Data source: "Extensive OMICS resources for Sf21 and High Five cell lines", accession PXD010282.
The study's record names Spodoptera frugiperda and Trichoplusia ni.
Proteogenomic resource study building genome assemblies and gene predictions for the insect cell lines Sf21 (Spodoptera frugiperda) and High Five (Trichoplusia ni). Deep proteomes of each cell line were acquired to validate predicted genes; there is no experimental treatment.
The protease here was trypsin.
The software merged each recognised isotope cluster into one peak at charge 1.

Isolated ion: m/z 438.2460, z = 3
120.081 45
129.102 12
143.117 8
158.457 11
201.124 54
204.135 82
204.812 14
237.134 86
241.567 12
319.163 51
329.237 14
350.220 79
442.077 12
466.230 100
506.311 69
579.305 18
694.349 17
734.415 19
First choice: VHLVGIDIFN(deam)GK (99%)
Formula: C61H97N15O17; Calculated monoisotopic mass: 1311.7187 Da; Matched intensity: 82%; Bond coverage: 8 of 11; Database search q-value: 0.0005; From protein: Eukaryotic translation initiation factor 5A (eIF-5A, P62925); Residues: 58-69; Organism: Spodoptera frugiperda; Measured neutral mass: 1311.716 Da; Stretches of unproven order: V1-H2, V4-G5, G11-K12
Fragment ions: [(120.081, "F immonium"), (129.102, "y1-H2O"), (204.135, "y2"), (237.134, "b2"), (319.163, "y3"), (350.220, "b3"), (466.230, "y4"), (506.311, "b5"), (579.305, "y5"), (694.349, "y6"), (734.415, "b7")]